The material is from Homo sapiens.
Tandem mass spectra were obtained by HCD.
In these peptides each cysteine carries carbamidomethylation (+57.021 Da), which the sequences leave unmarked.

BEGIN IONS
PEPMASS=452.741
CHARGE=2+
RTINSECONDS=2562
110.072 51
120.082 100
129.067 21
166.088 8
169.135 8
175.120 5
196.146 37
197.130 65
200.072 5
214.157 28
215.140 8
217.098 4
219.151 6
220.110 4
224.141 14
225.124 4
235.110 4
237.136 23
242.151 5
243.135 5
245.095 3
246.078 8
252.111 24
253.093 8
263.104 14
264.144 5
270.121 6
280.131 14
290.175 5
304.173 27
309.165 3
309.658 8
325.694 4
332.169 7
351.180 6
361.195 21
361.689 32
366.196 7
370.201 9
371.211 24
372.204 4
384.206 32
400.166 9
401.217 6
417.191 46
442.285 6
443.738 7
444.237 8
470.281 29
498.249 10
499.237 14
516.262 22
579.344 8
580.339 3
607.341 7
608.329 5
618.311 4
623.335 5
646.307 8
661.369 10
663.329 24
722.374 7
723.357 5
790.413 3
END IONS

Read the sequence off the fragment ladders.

The precursor has m/z 452.741 and charge 2+, which gives a neutral mass of 903.467 Da.

Start at 19.018 (water plus a proton) and follow the y series from the C-terminus:
y1 166.088: +147.070 = F
y2 280.131: +114.043 = N
y3 417.191: +137.060 = H
y4 516.262: +99.071 = V
y5 663.329: +147.067 = F
Spacing between the final y ion and MH+: 241.15 = tentatively L/I + Q, order unknown

Combined: [241.15 Da]FVHNF. These steps give only the mass of each gap.

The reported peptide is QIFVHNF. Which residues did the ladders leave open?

- QI: calculated 241.143, observed 241.15
The whole peptide comes to 903.460 Da, against 903.467 measured.

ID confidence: 0.99
Assignments: 166.088 -> y1; 280.131 -> y2; 417.191 -> y3; 516.262 -> y4; 663.329 -> y5; 332.169 -> y5 2+; 242.151 -> b2; 370.201 -> b6 2+; 263.104 -> y2-NH3; 400.166 -> y3-NH3; 498.249 -> y4-H2O; 499.237 -> y4-NH3; 646.307 -> y5-NH3; 224.141 -> b2-H2O; 225.124 -> b2-NH3; 371.211 -> b3-H2O; 470.281 -> b4-H2O; 607.341 -> b5-H2O; 608.329 -> b5-NH3; 304.173 -> b5-H2O 2+; 722.374 -> b6-NH3; 361.195 -> b6-H2O 2+; 361.689 -> b6-NH3 2+; 214.157 -> a2; 443.738 -> prec-H2O 2+; 237.136 -> internal-VH; 252.111 -> internal-HN; 351.180 -> internal-VHN; 384.206 -> internal-FVH; 110.072 -> imm(H); 120.082 -> imm(F); 444.237 -> prec-H2O 2+ iso1